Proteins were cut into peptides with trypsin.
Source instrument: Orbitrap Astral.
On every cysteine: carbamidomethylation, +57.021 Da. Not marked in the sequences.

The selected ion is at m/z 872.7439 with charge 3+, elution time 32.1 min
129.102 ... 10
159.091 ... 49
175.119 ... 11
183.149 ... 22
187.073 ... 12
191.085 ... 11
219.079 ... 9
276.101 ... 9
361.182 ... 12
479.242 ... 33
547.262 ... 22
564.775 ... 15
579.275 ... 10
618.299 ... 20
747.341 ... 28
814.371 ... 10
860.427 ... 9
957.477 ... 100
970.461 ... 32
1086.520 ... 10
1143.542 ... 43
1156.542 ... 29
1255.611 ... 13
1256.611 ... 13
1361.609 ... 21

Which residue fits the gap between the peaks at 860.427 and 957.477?
Delta = 97.050; match: proline (P) (residue mass 97.053).

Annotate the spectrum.
175.12 [y1 +R]; 361.18 [y3 +GE]; 547.26 [y4 +W]; 618.30 [y5 +A]; 747.34 [y6 +E]; 860.43 [y7 +I]; 957.48 [y8 +P]; 479.24 [y8^2+]; 1086.52 [y9 +E]; 1143.54 [y10 +G]; 1361.61 [y12 +SM]; 970.46 [b9]; 1156.54 [b10 +W]; 1255.61 [b11 +V]; 129.10 [a2]; 187.07 [internal GE]; 191.09 [internal SM-CO]; 219.08 [internal SM]; 276.10 [internal SMG]; 159.09 [imm(W)]; 1256.61 [b11 isotope]

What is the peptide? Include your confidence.
GVDFVHTDVWVSMGEPIEAWGER (99%)

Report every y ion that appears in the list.
y1, y3, y4, y5, y6, y7, y8, y9, y10 and y12.

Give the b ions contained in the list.
b9, b10 and b11.

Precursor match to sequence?
A theoretical m/z of 872.7444 puts the error at -0.6 ppm.

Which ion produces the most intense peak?
The signal at m/z 957.477 corresponds to y8, namely the last 8 residues (PIEAWGER), charge 1+.